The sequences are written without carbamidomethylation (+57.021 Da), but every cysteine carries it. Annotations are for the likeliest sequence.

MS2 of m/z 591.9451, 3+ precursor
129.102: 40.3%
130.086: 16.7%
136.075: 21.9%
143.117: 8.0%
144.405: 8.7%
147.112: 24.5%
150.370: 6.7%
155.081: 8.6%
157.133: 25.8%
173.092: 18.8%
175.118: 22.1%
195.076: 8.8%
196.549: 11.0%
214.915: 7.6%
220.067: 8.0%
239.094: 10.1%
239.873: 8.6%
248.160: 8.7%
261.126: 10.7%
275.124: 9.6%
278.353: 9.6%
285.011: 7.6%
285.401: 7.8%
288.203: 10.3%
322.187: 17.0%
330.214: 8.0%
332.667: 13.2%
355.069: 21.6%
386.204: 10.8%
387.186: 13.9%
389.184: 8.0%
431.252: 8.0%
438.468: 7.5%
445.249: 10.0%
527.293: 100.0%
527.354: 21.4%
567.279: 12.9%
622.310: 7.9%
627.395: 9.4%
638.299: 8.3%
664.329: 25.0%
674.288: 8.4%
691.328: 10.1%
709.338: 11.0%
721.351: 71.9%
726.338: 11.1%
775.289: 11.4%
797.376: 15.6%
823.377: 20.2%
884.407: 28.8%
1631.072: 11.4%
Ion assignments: 129.102 (y1-H2O); 130.086 (y1-NH3); 136.075 (immonium Y); 147.112 (y1); 157.133 (a2); 322.187 (b3); 332.667 (y5++); 386.204 (y3-H2O); 387.186 (y3-NH3); 389.184 (internal PYQ); 567.279 (y4); 622.310 (b5); 664.329 (y5); 691.328 (b6-H2O); 709.338 (b6); 721.351 (y6); 823.377 (b7)
Proposed peptide: ALHHYSNTEGPYQEK, probability 99%
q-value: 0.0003; Taxon: Sparus aurata; Precursor neutral mass: 1772.813 Da; Order not shown by the fragments: A1-H3, H4-Y5, T8-E9, Y12-E14

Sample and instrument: This sample is of Sparus aurata origin. For digestion, trypsin was used. Data were collected on Q Exactive.